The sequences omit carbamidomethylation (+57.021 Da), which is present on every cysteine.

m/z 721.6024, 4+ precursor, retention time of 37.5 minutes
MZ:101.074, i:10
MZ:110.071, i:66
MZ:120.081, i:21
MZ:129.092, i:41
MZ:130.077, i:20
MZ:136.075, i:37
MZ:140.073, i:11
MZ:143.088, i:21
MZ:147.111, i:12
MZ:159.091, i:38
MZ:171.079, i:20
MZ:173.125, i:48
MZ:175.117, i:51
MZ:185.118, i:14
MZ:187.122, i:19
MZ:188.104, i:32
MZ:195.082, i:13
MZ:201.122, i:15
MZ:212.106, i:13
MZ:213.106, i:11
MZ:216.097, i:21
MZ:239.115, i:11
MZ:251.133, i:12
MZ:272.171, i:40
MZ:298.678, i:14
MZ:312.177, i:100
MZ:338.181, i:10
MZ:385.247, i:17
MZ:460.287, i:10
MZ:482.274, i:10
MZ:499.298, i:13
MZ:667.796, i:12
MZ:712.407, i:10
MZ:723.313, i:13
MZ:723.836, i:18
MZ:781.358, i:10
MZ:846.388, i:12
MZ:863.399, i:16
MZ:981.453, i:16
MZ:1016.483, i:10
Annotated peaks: 175.117 [y1 +R] | 312.177 [y2 +H] | 863.399 [y7] | 667.796 [y12^2+] | 781.358 [y14^2+ +VQ] | 1016.483 [y19^2+] | 216.097 [b2 +NT] | 723.313 [y13-17^2+] | 188.104 [a2] | 201.122 [int(SI)] | 239.115 [int(HT)] | 110.071 [imm H] | 136.075 [imm Y] | 159.091 [imm W]
Candidates, best first:
#1 NTWSILHTQGALVQGGYGHSSVYDHR - 0.90
Mods: none
Monoisotopic mass: 2882.3848 Da
Error: -1.5 ppm
Intensity explained: 49%
Protein match: Attractin (ATRN, O75882)
Species: Homo sapiens

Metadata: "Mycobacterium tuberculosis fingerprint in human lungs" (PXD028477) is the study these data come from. The study's record names Homo sapiens and Mycobacterium tuberculosis H37Rv. Proof-of-concept study testing whether pulmonary tuberculosis can be diagnosed from exhaled breath condensate (EBC) by detecting Mycobacterium tuberculosis lipids, lipoarabinomannan and proteins. Label-free proteomics compared individual EBCs from smear-positive adult TB patients and culture- or smear-positive children with healthy adults, healthy children and adults with bacterial pneumonia, and followed some children during anti-TB treatment. Conditions of this sample: material: exhaled breath condensate; extract: total protein, trypsin digest. The peptides come from proteins digested with trypsin. For these measurements the instrument was Q Exactive HF-X.